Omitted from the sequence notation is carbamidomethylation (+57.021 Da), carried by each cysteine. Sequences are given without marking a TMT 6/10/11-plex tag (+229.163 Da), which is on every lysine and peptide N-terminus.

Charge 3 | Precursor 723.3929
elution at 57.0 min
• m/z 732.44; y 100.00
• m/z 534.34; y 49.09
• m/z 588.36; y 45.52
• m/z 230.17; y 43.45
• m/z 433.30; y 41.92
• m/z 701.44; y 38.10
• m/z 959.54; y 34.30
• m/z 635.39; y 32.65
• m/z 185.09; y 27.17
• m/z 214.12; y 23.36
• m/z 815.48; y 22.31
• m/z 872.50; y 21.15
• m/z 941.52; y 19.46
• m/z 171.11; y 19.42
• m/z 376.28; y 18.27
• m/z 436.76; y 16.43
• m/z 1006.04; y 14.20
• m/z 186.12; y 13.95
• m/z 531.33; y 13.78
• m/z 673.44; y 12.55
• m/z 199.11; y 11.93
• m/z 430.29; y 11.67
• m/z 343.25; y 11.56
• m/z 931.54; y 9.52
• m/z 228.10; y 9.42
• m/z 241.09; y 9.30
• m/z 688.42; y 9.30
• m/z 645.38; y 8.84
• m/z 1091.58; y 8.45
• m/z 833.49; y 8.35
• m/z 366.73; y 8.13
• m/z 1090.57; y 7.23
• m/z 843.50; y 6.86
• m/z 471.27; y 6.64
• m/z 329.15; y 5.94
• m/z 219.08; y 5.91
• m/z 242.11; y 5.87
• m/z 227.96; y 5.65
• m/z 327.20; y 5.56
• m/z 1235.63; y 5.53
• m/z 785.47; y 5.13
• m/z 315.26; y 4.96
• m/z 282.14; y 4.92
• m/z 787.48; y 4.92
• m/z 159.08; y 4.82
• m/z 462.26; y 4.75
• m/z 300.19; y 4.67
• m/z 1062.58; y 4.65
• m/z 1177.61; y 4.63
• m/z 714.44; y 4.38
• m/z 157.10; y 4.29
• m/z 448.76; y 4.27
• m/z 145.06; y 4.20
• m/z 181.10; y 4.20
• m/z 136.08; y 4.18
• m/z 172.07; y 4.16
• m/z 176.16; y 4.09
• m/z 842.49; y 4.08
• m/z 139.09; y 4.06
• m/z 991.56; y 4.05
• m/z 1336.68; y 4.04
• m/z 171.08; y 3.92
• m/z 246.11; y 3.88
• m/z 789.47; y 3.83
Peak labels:
145.06 int. GS
159.08 int. TG
171.11 int. GL
172.07 int. NG
181.10 int. TP-H2O
199.11 int. TP
219.08 int. SM
228.10 int. STG-H2O
230.17 whole tag
246.11 int. STG
315.26 a1
343.25 b1
366.73 y5++
376.28 y1
430.29 b2
433.30 y2
531.33 b3
534.34 y3
588.36 b4
635.39 y4
673.44 a5
701.44 b5
714.44 y5-H2O
732.44 y5
787.48 a6
815.48 b6
833.49 y6
872.50 b7
931.54 a8
941.52 b8-H2O
959.54 b8
991.56 y8
1062.58 a9
1090.57 b9
1091.58 b9 M+1
1177.61 b10
Assignment: LSTGLNGSMSGTTPTTGK (0.99)
PTMs: only the fixed ones
Monoisotopic mass: 2167.1560 Da
Precursor error: +0.4 ppm
Share of listed intensity explained: 75%
Bonds covered: 16 of 17
Source protein: Rac GTPase-activating protein 1 (tum, Q9N9Z9)
Location: 196-213
Species: Drosophila melanogaster
Precursor neutral mass: 2167.157 Da

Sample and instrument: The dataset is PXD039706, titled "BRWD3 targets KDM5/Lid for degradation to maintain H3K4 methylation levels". Derived from Drosophila melanogaster. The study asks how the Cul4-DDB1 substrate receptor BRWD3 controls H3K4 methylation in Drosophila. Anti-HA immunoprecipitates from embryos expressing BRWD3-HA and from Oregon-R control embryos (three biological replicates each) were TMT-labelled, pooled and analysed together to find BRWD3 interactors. Experimental condition: material: embryos; time: 18-24 h after egg laying; extract: anti-HA immunoprecipitation; mixed conditions: BRWD3-HA IP and Oregon-R control IP, 3 replicates each. The proteins had been digested by trypsin. MS2 spectra: HCD, acquired on Orbitrap Fusion.